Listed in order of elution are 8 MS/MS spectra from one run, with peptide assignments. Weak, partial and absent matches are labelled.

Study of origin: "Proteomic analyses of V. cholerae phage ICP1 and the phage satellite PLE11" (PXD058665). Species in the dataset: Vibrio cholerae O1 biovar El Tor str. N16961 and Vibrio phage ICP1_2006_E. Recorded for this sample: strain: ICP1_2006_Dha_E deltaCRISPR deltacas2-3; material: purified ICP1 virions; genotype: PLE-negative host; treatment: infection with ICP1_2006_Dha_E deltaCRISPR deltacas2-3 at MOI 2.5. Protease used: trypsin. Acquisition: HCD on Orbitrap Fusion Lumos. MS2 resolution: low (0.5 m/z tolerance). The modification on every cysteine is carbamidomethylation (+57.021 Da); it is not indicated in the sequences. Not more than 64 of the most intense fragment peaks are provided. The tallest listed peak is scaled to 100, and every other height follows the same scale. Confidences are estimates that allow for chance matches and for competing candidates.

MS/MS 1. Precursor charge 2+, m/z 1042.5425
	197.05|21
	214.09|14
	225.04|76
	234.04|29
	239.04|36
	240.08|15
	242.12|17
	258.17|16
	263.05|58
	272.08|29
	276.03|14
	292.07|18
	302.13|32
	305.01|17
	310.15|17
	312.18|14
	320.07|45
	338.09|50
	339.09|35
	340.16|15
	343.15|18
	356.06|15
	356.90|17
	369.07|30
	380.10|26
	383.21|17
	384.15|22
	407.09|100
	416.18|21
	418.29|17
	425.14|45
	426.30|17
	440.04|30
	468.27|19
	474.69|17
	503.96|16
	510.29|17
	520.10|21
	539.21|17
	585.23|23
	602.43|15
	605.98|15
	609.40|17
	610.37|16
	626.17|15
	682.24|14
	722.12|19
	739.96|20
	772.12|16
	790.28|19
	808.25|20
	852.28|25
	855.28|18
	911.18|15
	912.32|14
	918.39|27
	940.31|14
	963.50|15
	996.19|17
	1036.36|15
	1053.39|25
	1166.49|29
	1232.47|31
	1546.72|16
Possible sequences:
  LSHSISNLSNIQE(+14.02)NVEASK: likely
  LSHSISNLSNIQENVE(+14.02)ASK: unlikely
The site of the modification is ambiguous.
Source protein: Flagellin A (flaA, P0C6C3)
Position in protein: 317-335
Peaks accounted for for the first candidate:
m/z 234.04: y2
m/z 305.01: y3
m/z 790.28: y7
m/z 918.39: y8
m/z 1232.47: y11
m/z 1546.72: y14
m/z 338.09: b3
m/z 425.14: b4
m/z 852.28: b8
m/z 1053.39: b10
m/z 1166.49: b11
m/z 416.18: y4-18
m/z 320.07: b3-18
m/z 407.09: b4-18
m/z 520.10: b5-18
m/z 1036.36: b10-17
m/z 310.15: a3
m/z 510.29: a5
m/z 426.30: b4 iso1

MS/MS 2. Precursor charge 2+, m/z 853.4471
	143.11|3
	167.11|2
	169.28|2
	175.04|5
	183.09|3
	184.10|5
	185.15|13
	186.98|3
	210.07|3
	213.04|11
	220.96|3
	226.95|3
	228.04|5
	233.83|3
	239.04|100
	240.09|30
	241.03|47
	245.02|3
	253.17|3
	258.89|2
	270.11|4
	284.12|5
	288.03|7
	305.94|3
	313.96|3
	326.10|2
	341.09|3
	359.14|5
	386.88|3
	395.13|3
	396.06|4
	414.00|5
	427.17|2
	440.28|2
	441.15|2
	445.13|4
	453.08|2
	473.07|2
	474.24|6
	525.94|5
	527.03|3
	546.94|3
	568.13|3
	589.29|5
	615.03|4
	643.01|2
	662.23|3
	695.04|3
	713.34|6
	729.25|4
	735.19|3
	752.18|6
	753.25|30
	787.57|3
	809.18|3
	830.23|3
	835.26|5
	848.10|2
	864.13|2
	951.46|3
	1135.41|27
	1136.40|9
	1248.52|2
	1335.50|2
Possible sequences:
  IVASSLPSSGW(+31.99)DSVLR: probable
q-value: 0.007
Source protein: Uncharacterized protein ORF76 (ORF76, F1D198)
Position in protein: 318-333
Order not shown by the fragments: I1-V2, P7-S8, S9-W11, S13-V14
Peaks accounted for:
m/z 175.04: y1
m/z 288.03: y2
m/z 474.24: y4
m/z 589.29: y5
m/z 951.46: y8
m/z 1135.41: y10
m/z 1248.52: y11
m/z 1335.50: y12
m/z 213.04: b2
m/z 284.12: b3
m/z 270.11: y2-18
m/z 440.28: b5-18
m/z 185.15: a2
m/z 1136.40: y10 iso1

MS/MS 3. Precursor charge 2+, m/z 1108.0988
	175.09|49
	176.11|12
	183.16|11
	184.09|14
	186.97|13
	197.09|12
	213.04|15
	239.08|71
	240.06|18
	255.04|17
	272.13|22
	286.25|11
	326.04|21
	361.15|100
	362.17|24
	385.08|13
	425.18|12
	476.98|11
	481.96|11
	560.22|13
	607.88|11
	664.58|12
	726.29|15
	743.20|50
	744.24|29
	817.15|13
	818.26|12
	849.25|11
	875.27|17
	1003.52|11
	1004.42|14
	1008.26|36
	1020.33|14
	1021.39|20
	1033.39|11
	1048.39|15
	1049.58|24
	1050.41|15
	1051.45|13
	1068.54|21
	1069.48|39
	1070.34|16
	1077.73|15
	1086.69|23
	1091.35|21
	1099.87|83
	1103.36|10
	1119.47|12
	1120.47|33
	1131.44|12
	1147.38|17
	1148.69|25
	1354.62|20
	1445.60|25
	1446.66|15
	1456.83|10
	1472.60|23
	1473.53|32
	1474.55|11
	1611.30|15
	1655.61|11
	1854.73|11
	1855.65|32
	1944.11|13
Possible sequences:
  RDLGYTGVSVVPVEPIGDSVR: probable
Source protein: Uncharacterized protein ORF192 (ORF192, F1D1L6)
Position in protein: 25-45
Cleavage: one end was not made by the enzyme
Order not shown by the fragments: R1-D2, G4-V10, P12-E14, P15-D18, S19-V20
Peaks accounted for:
m/z 175.09: y1
m/z 361.15: y3
m/z 743.20: y7
m/z 1068.54: y10
m/z 1944.11: y19
m/z 272.13: b2
m/z 385.08: b3
m/z 1048.39: b10
m/z 1147.38: b11
m/z 1472.60: b14
m/z 1854.73: b18
m/z 726.29: y7-17
m/z 255.04: b2-17
m/z 425.18: b4-17
m/z 1099.87: precursor-17(2+)
m/z 362.17: y3 iso1
m/z 744.24: y7 iso1

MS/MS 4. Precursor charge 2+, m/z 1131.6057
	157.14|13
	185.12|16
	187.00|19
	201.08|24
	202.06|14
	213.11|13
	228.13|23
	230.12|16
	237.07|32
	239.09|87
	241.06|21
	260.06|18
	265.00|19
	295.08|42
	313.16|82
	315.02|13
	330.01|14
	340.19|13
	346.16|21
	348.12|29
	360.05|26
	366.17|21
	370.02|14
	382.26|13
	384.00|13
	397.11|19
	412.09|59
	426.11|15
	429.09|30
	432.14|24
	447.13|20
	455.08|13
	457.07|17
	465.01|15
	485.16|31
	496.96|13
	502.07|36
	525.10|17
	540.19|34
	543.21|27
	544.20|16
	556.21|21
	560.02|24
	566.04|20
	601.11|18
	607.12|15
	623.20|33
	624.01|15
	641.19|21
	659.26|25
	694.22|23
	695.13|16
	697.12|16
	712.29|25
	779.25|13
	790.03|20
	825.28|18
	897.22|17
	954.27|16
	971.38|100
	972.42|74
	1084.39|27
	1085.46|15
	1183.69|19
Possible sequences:
  VTYTLNDEE(+14.02)VIPSQVQTAIK: unlikely
  VTYTLNDE(+14.02)EVIPSQVQTAIK: unlikely
  VTYTLND(+14.02)EEVIPSQVQTAIK: unlikely
The site of the modification is ambiguous.
Peaks accounted for for the first candidate:
m/z 260.06: y2
m/z 432.14: y4
m/z 659.26: y6
m/z 971.38: y9
m/z 1084.39: y10
m/z 1183.69: y11
m/z 201.08: b2
m/z 465.01: b4
m/z 313.16: y3-18
m/z 641.19: y6-18
m/z 346.16: b3-18
m/z 447.13: b4-18
m/z 779.25: a7
m/z 543.21: y5-17 or y10(2+)
m/z 560.02: y5 or b5-18
m/z 972.42: y9 iso1
m/z 1085.46: y10 iso1

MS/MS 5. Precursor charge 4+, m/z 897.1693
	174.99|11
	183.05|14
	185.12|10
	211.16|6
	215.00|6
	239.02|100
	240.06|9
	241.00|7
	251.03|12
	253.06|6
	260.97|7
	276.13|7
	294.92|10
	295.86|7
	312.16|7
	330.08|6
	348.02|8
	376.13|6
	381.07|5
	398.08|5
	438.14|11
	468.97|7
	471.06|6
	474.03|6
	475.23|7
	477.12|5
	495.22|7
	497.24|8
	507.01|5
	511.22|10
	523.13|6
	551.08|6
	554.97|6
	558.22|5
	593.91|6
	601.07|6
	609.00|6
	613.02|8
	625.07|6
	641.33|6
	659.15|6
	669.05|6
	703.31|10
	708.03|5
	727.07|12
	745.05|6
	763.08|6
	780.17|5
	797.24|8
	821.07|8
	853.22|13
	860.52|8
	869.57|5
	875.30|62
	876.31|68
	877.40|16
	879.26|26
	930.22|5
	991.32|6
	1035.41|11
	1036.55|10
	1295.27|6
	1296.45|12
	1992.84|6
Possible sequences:
  KVAVVCYGGTPYSPITSSCFDAAYDPWCEKR at M+1: likely
Peaks accounted for:
m/z 174.99: y1
m/z 875.30: y6
m/z 438.14: y6(2+)
m/z 613.02: y9(2+)
m/z 1992.84: y16
m/z 398.08: b4
m/z 497.24: b5
m/z 1035.41: b10

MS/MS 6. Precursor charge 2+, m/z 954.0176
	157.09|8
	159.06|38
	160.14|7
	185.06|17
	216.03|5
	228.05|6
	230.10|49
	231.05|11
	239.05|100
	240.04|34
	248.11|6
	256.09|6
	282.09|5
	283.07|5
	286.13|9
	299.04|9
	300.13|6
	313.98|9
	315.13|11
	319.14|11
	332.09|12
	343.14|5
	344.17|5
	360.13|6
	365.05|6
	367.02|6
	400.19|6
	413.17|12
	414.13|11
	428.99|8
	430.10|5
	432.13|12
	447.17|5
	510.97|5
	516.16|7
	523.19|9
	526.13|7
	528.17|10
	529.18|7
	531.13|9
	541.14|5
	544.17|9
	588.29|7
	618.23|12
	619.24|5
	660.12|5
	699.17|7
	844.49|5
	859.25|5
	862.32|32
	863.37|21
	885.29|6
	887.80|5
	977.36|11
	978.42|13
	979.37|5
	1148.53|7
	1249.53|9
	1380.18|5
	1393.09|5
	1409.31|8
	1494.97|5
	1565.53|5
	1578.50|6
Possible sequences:
  TGAINTTTAVN(+0.98)PFSVLATK: possible
  TGAIN(+0.98)TTTAVNPFSVLATK: possible
The site of the modification is ambiguous.
Source protein: Putative major head protein (ORF122, F1D1E5)
Position in protein: 169-187
Peaks accounted for for the first candidate:
m/z 248.11: y2
m/z 319.14: y3
m/z 432.13: y4
m/z 531.13: y5
m/z 618.23: y6
m/z 862.32: y8
m/z 977.36: y9
m/z 159.06: b2
m/z 230.10: b3
m/z 343.14: b4
m/z 844.49: y8-18
m/z 541.14: b6-17
m/z 315.13: a4
m/z 428.99: a5
m/z 619.24: y6 iso1
m/z 863.37: y8 iso1

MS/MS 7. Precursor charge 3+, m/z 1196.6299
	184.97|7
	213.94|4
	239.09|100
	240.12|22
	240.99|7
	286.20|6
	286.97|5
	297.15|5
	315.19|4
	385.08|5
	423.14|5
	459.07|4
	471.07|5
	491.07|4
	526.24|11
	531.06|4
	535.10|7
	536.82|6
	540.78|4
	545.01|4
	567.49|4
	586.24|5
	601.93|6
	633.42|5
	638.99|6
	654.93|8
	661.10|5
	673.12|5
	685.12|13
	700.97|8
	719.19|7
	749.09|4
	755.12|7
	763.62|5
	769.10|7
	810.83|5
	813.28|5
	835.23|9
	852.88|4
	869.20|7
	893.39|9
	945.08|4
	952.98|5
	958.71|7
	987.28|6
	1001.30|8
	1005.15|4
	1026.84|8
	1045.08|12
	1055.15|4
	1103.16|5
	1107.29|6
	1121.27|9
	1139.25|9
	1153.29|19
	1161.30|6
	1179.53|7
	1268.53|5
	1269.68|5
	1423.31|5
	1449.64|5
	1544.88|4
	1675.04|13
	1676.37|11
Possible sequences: none found

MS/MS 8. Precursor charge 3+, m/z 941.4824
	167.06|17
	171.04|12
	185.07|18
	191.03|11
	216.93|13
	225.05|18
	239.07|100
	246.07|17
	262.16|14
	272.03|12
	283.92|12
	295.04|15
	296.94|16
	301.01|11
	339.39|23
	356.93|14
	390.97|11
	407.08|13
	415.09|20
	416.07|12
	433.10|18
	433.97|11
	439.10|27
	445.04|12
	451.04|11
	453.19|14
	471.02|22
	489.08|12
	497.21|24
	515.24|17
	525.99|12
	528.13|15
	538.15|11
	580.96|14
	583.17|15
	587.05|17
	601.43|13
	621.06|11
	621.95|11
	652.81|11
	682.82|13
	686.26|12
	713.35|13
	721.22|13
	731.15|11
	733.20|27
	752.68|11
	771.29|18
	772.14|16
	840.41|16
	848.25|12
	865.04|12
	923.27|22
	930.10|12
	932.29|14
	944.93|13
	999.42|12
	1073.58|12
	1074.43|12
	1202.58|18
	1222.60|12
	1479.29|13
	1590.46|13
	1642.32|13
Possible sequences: unassigned